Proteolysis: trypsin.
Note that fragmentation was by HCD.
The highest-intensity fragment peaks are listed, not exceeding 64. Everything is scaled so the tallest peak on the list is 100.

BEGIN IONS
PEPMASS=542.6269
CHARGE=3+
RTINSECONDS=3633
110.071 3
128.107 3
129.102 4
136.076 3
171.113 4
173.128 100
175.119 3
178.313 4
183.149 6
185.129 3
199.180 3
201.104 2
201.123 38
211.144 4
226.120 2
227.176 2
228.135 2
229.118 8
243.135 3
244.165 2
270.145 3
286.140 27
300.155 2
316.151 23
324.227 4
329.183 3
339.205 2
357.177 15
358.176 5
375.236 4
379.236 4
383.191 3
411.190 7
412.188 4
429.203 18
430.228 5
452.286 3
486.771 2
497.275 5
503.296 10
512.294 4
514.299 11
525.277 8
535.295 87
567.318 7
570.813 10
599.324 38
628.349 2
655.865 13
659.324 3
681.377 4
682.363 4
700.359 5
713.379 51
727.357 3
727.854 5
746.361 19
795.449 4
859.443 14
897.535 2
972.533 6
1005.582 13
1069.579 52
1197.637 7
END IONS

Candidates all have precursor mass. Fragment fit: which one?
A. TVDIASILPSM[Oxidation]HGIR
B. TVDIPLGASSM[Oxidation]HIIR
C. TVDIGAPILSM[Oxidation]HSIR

C, that is, TVDIGAPILSM[Oxidation]HSIR. Matched b and y ions per candidate: 7 for A, 9 for B and 18 for C.

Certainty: 0.99
Assigned peaks:
* 110.071 = imm(H)
* 171.113 = internal IG
* 173.128 = a2
* 175.119 = y1
* 183.149 = internal PI-CO
* 199.180 = internal IL-CO
* 201.123 = b2
* 211.144 = internal PI
* 226.120 = internal GAP
* 227.176 = internal IL
* 229.118 = internal DI
* 286.140 = internal DIG
* 316.151 = b3
* 324.227 = internal PIL
* 339.205 = internal IGAP
* 357.177 = internal DIGA
* 375.236 = y3
* 430.228 = y7++
* 486.771 = y8++
* 503.296 = y9-CH4SO++
* 512.294 = y4
* 535.295 = y9++
* 570.813 = y10++
* 599.324 = y11++
* 655.865 = y12++
* 659.324 = y5
* 681.377 = y13-CH4SO++
* 682.363 = y6-CH4SO
* 713.379 = y13++
* 746.361 = y6
* 795.449 = y7-CH4SO
* 859.443 = y7
* 972.533 = y8
* 1005.582 = y9-CH4SO
* 1069.579 = y9
* 1197.637 = y11